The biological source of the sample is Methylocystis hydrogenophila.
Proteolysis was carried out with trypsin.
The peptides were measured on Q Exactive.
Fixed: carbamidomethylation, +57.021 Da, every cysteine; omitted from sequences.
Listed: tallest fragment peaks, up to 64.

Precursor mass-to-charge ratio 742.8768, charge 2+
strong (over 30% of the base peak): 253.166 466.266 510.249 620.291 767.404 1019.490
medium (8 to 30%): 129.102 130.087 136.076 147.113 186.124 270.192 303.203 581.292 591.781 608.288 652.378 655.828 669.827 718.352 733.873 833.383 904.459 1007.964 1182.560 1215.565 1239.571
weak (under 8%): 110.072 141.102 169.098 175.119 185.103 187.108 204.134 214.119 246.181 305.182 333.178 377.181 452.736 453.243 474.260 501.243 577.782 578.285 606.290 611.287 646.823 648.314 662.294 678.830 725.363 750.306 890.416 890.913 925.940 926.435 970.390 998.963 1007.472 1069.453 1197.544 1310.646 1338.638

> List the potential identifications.
LRPGIDDHDYGVK
Confidence in the match: very high, 99%

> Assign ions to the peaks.
147.113: y1, 246.181: y2, 303.203: y3, 466.266: y4, 581.292: y5, 718.352: y6, 833.383: y7, 1215.565: y11, 608.288: y11²⁺, 270.192: b2, 652.378: b6, 767.404: b7, 904.459: b8, 452.736: b8²⁺, 1019.490: b9, 510.249: b9²⁺, 1182.560: b10, 591.781: b10²⁺, 1239.571: b11, 620.291: b11²⁺, 1338.638: b12, 669.827: b12²⁺, 129.102: y1-H2O, 130.087: y1-NH3, 1197.544: y11-H2O, 253.166: b2-NH3, 501.243: b9-H2O²⁺, 611.287: b11-H2O²⁺, 1310.646: a12, 733.873: parent-H2O²⁺, 110.072: immonium H, 136.076: immonium Y

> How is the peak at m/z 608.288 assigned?
Ion y11²⁺ is the peak at m/z 608.288: the last 11 residues (PGIDDHDYGVK), charge 2+.

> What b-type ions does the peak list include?
b2, b6, b7, b8, b9, b10, b11 and b12.